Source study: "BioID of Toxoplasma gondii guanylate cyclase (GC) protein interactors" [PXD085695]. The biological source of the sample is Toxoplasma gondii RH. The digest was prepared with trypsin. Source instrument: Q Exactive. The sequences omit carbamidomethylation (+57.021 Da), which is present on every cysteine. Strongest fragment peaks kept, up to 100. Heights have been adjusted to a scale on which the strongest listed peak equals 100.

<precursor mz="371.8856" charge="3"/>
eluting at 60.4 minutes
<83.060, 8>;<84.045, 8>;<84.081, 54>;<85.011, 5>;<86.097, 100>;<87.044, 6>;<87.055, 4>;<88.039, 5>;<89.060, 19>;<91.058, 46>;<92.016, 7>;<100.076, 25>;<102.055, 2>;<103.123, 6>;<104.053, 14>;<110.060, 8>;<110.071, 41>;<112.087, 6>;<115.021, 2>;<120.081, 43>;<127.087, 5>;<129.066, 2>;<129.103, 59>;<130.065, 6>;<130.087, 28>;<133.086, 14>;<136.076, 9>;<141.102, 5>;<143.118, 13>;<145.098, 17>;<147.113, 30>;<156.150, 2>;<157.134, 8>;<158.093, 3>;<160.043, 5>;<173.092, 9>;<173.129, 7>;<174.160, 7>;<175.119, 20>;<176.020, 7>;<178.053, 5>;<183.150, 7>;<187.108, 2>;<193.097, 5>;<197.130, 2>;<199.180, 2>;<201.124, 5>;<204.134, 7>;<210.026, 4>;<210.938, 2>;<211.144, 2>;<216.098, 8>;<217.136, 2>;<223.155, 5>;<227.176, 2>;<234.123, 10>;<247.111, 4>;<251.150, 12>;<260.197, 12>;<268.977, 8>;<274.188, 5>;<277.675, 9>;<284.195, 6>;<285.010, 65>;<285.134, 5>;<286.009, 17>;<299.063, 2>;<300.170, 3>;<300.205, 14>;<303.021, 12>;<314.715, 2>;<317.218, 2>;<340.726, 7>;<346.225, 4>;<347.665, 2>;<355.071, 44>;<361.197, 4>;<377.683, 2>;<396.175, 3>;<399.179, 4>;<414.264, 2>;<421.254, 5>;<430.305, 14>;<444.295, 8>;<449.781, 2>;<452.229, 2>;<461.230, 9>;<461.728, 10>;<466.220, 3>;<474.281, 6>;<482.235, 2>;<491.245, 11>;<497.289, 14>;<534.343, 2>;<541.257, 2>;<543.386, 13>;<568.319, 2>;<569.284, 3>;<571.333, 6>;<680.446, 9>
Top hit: ATNFHLGLLK
Match probability: 0.99
Elemental formula: C52H84N14O13
Calculated mass: 1112.6342 Da
Precursor mass error: +0.7 ppm
Matched intensity: 41%
Bond coverage: 7 of 9
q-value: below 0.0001
Organism: Toxoplasma gondii
Explained peaks: 86.097 = imm(L/I), 129.103 = y1-H2O+, 84.081 = imm(K-NH3), 120.081 = imm(F), 110.071 = imm(H), 147.113 = y1+, 130.087 = y1-NH3+, 145.098 = a2+, 430.305 = y4+, 543.386 = y5+, 260.197 = y2+, 680.446 = y6+, 173.092 = b2+, 340.726 = y6++, 284.195 = int. LGL, 421.254 = int. HLGL, 399.179 = int. NFH, 87.055 = imm(N), 414.264 = y7++